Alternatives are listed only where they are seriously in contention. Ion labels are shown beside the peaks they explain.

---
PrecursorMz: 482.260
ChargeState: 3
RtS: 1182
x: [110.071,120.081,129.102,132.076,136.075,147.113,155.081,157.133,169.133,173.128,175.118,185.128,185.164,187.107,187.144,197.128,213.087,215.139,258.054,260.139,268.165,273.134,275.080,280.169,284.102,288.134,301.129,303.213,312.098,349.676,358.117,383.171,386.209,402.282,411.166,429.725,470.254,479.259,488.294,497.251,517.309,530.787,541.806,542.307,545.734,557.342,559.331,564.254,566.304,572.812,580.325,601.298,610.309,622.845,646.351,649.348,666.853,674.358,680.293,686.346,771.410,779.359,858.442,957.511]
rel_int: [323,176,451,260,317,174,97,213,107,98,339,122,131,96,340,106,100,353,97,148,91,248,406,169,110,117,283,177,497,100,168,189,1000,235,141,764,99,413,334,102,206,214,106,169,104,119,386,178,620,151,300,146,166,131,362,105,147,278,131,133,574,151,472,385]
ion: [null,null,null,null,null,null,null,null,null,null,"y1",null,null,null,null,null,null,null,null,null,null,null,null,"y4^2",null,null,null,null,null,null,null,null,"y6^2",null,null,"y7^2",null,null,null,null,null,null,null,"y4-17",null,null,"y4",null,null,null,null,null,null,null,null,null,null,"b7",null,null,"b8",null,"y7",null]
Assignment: MLISAASPDIRDR (confidence 0.90)
PTMs: none
Monoisotopic mass: 1443.7504 Da
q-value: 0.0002
Protein: Transcription factor E2F7 (E2F7, Q96AV8)
Residues: 89-101
Species: Homo sapiens

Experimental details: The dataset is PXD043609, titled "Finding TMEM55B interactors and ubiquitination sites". The biological source of the sample is Homo sapiens. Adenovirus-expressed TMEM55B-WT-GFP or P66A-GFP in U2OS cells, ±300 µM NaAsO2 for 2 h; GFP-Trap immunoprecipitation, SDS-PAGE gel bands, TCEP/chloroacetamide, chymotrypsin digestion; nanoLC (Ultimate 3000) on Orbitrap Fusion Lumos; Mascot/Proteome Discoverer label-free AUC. Recorded for this sample: strain: U2OS; material: cells; genotype: overexpression of TMEM55B-GFP; extract: GFP immunoprecipitation, gel bands. Spectra from Orbitrap Fusion Lumos, fragmentation method HCD.